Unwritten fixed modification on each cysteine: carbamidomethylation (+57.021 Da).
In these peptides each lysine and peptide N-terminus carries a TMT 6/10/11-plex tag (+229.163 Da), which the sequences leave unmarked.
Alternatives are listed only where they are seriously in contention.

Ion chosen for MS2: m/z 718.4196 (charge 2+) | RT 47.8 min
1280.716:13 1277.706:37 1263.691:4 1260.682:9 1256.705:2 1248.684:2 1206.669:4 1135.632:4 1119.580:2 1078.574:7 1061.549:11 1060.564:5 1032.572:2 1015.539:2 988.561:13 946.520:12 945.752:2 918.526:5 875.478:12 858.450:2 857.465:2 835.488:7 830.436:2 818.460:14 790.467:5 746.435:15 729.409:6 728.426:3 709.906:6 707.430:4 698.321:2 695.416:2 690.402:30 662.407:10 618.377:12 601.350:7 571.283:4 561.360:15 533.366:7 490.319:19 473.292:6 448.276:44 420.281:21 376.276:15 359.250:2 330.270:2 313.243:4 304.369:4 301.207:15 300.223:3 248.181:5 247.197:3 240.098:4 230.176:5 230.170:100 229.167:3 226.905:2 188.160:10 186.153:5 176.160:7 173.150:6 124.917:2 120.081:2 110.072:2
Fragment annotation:
y1 +K 376.276
y2 +N 490.319
y3 +A 561.360
y5 +EQ 818.460
b3 +FQL 618.377
b5 +EQ 875.478
b6 +A 946.520
b7 +N 1060.564
y1-NH3 359.250
y2-NH3 473.292
b3-NH3 601.350
b4-H2O 729.409
b5-H2O 857.465
b5-NH3 858.450
a6 918.526
a7 1032.572
precursor-NH3++ 709.906
immonium F 120.081
whole tag 230.170
Candidate: FQLEQANK [0.55]; else FQLQEANK [0.30]; else something else [0.15]
These differ by one swap of neighbours.

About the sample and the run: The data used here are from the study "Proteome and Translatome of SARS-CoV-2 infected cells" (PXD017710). Sample: Homo sapiens. Experimental condition: run type: fraction series; material: cells; fraction: 5. The proteins had been digested by trypsin. Fragmentation: HCD; instrument: Q Exactive HF.